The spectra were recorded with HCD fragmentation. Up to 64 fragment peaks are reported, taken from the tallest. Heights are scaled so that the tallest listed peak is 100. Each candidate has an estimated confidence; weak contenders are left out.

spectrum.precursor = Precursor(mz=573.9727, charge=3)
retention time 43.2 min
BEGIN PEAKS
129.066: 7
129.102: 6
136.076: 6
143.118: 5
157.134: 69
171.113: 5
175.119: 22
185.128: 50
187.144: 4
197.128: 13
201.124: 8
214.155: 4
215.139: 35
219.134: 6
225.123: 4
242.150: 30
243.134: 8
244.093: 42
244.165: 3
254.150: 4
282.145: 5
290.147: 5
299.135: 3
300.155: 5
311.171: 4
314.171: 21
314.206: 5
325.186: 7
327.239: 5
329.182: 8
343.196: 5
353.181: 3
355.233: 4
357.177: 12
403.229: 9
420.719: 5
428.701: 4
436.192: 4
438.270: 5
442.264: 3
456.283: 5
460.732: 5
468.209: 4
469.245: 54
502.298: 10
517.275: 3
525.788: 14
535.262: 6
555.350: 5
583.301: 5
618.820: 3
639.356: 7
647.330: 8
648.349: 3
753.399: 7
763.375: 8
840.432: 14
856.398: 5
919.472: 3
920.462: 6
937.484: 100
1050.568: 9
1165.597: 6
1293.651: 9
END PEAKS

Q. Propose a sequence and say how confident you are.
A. ALEIGADLPSNHVIDR
Confidence: almost certain

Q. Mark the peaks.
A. int(GA) (129.066); int(IG-CO) (143.118); a2 (157.134); int(IG) (171.113); y1 (175.119); b2 (185.128); int(LE-CO) (215.139); int(LE-H2O) (225.123); int(IGA) (242.150); int(LE) (243.134); int(GAD) (244.093); int(EIG-H2O) (282.145); y2 (290.147); int(PSN) (299.135); int(EIG) (300.155); b3 (314.171); int(IGAD) (357.177); y3 (403.229); y7 2+ (420.719); int(PSNH) (436.192); y8-NH3 2+ (460.732); y8 2+ (469.245); y4 (502.298); y9-NH3 2+ (517.275); y9 2+ (525.788); int(PSNHV) (535.262); y10 2+ (583.301); y11 2+ (618.820); y5 (639.356); y12 2+ (647.330); int(PSNHVI) (648.349); y6 (753.399); y7 (840.432); y8-H2O (919.472); y8-NH3 (920.462); y8 (937.484); y9 (1050.568); y10 (1165.597); y12 (1293.651)

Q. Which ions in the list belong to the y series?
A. y1, y2, y3, y4, y5, y6, y7, y8, y9, y10, y11 and y12.

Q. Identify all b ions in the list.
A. b2 and b3.

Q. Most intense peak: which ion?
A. m/z 937.484 is assigned as y8, that is, the last 8 residues (PSNHVIDR), charge 1+.

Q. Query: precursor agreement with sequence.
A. Since the calculated m/z is 573.9723, the error works out to +0.7 ppm.